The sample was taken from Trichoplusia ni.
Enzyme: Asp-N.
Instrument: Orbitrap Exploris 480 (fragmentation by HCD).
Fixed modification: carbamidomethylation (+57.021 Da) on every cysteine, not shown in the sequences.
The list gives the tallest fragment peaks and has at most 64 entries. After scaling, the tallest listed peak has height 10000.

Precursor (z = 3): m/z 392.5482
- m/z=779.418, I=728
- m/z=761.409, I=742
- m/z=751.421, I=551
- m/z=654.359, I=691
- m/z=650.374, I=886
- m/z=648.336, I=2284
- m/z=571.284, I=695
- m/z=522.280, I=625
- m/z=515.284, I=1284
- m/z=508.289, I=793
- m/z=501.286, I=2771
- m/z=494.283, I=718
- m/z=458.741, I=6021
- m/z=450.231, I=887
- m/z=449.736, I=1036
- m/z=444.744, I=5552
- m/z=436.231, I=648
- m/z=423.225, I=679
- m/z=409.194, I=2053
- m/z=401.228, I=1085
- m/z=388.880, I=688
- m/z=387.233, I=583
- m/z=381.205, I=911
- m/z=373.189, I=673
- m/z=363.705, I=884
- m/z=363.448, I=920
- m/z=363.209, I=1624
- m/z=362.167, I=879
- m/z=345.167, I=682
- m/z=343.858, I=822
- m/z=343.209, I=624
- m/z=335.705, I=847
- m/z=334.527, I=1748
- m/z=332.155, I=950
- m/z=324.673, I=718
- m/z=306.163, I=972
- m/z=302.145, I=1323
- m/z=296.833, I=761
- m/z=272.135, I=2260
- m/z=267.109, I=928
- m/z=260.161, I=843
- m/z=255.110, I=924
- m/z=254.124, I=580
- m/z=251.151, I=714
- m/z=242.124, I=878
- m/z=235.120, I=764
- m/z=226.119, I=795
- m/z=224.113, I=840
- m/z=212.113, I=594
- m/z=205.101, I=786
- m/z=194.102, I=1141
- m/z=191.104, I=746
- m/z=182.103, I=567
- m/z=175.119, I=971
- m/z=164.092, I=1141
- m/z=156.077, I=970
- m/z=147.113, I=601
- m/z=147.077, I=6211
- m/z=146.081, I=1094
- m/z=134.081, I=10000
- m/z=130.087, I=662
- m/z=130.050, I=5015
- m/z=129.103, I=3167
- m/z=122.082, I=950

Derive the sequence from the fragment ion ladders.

The precursor at m/z 392.5482 with charge 3+ has a neutral mass of 1174.623 Da.

Beginning at water plus a proton (19.018), read the y ions from the C-terminus:
y1 147.077: +128.059 = Q
y2 260.161: +113.084 = L/I
y ion 654.359: +394.198 = a gap, left open
Whole peptide (MH+) minus the last y ion: 521.27 = a gap, left open

Reading from the N-terminal end, the b series starts at a proton (1.007):
b2 272.135: +271.128 = a gap that could be D + R
b3 409.194: +137.059 = H
b4 522.280: +113.086 = L/I
b5 650.374: +128.094 = K
b6 779.418: +129.044 = E
The whole peptide (MH+ - H2O) lies 378.20 above the last b ion, matching a gap, left open

b 779.418 plus y 260.161 differs from the neutral mass plus two protons by 137.06 = H

Putting the steps together: <271.128>HLKEHLQ. This is not a full sequence. L = Leu or Ile.

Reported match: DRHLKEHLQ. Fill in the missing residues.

271.128: DR, 271.128 by calculation
Its calculated mass is 1174.621 Da, and the precursor gives 1174.623.

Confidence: very high
Identified fragments: [(147.077, "y1"), (458.741, "b7 2+"), (130.050, "y1-NH3"), (272.135, "b2"), (409.194, "b3"), (515.284, "b8 2+"), (449.736, "b7-H2O 2+"), (255.110, "b2-NH3"), (450.231, "b7-NH3 2+"), (650.374, "b5"), (260.161, "y2"), (508.289, "int. HLKE"), (205.101, "b3 2+"), (761.409, "b6-H2O"), (779.418, "b6"), (494.283, "a4"), (654.359, "y5"), (522.280, "b4"), (254.124, "b2-H2O"), (751.421, "a6")]